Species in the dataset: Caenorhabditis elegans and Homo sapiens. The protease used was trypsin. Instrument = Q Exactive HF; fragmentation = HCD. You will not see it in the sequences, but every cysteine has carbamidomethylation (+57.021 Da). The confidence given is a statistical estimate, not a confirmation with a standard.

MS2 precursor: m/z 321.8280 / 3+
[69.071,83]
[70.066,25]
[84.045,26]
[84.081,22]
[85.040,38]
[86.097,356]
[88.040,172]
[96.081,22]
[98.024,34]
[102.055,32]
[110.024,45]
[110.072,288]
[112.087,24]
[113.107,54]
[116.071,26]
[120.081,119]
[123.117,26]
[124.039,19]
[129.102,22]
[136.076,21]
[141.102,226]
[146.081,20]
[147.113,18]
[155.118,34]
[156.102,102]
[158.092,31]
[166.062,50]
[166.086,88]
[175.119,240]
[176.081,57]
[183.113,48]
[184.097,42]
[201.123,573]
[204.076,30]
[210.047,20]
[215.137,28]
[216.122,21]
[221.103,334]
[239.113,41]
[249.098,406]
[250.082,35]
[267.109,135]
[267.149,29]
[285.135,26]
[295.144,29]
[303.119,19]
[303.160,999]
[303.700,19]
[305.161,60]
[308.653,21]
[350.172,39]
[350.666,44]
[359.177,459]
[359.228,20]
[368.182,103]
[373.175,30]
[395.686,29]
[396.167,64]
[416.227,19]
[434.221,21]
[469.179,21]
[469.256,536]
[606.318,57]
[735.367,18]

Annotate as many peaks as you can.
175.119 is y(1)+ | 469.256 is y(3)+ | 606.318 is y(4)+ | 368.182 is y(5)++ | 158.092 is y(1)-NH3+ | 305.161 is y(2)-NH3+ | 295.144 is y(4)-NH3++ | 359.177 is y(5)-H2O++ | 88.040 is a(1)+ | 201.123 is a(2)+ | 239.113 is internal-EH-CO | 249.098 is internal-EH-H2O | 267.109 is internal-EH | 285.135 is internal-HF | 84.045 is immonium E-H2O | 86.097 is immonium L/I | 102.055 is immonium E | 110.072 is immonium H | 112.087 is immonium R-NH3 | 120.081 is immonium F

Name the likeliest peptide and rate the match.
DIEHFFR 95%

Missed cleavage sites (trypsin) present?
No site was missed.

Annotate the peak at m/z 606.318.
The peak at m/z 606.318 comes from y(4)+, that is, the last 4 residues (HFFR), charge 1+.

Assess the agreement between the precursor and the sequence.
The error is +1.2 ppm relative to the theoretical m/z of 321.8276.